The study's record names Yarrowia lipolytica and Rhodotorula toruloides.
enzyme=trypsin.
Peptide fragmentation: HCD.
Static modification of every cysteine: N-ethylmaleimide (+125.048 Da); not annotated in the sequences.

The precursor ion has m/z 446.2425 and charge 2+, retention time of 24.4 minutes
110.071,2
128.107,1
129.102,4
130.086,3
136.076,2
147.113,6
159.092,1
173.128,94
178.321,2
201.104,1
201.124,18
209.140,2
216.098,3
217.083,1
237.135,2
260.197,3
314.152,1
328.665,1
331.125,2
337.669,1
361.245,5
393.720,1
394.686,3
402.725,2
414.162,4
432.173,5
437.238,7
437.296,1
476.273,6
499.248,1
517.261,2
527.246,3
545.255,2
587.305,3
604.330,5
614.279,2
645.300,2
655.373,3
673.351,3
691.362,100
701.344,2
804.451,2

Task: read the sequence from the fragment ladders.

The 2+ precursor at m/z 446.2425 corresponds to a neutral mass of 890.470 Da.

y ladder, starting at 19.018 for water plus a proton, read from the C-terminus:
y1 147.113: +128.095 = K
y2 260.197: +113.084 = L/I
y3 361.245: +101.048 = T
y4 476.273: +115.028 = D
y5 604.330: +128.057 = Q
y6 691.362: +87.032 = S
y7 804.451: +113.089 = L/I
Gap between the last y ion and the whole peptide (MH+): 87.03 = S

The peptide assignment is SLSQDTIK, for which the calculated mass is 890.471 Da. Note that the steps do not separate L from I.

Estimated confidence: firm
Annotated peaks: [(129.10, "y1-H2O"), (130.09, "y1-NH3"), (147.11, "y1"), (173.13, "a2"), (201.12, "b2"), (216.10, "int SQ"), (217.08, "int DT"), (260.20, "y2"), (331.13, "int SQD"), (337.67, "y6-NH3(2+)"), (361.25, "y3"), (393.72, "y7-H2O(2+)"), (402.73, "y7(2+)"), (432.17, "int SQDT"), (437.24, "p-H2O(2+)"), (476.27, "y4"), (587.31, "y5-NH3"), (604.33, "y5"), (614.28, "b6-H2O"), (673.35, "y6-H2O"), (691.36, "y6"), (804.45, "y7")]